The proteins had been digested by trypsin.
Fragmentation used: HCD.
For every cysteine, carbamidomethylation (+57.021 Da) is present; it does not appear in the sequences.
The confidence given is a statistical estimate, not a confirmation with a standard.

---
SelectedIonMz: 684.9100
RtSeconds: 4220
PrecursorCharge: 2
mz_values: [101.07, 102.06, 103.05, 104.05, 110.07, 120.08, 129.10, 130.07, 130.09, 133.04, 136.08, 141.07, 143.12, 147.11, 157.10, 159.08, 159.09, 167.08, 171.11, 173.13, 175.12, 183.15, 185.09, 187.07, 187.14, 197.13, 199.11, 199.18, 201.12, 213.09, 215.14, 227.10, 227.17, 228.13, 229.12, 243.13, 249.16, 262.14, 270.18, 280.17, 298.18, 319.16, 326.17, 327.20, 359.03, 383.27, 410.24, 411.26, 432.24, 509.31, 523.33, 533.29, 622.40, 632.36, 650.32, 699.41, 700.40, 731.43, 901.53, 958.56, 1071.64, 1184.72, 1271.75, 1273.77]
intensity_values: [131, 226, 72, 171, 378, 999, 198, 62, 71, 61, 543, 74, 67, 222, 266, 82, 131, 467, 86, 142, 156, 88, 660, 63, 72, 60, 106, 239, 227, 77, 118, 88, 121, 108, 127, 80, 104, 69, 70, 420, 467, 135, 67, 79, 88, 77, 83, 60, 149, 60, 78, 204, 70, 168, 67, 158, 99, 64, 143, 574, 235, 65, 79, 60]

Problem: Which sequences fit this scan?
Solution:
- PSILGGLVVTIGDK (confidence 0.99)

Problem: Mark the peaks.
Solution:
  129.10 y1-18
  130.09 y1-17
  143.12 LG-28 internal
  147.11 y1
  157.10 a2
  167.08 b2-18
  171.11 LG internal
  173.13 SI-28 internal
  185.09 b2
  187.14 TI-28 internal
  197.13 TI-18 internal
  199.18 IL-28 internal
  201.12 SI internal
  215.14 TI internal
  227.17 IL internal
  228.13 LGG internal
  262.14 y2
  270.18 a3
  280.17 b3-18
  298.18 b3
  319.16 y3
  327.20 GGLV internal
  383.27 a4
  411.26 b4
  432.24 y4
  533.29 y5
  632.36 y6
  731.43 y7
  901.53 y9
  958.56 y10
  1071.64 y11
  1184.72 y12
  1271.75 y13

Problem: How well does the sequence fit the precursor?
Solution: m/z calculated: 684.9085. Resulting error: +2.2 ppm.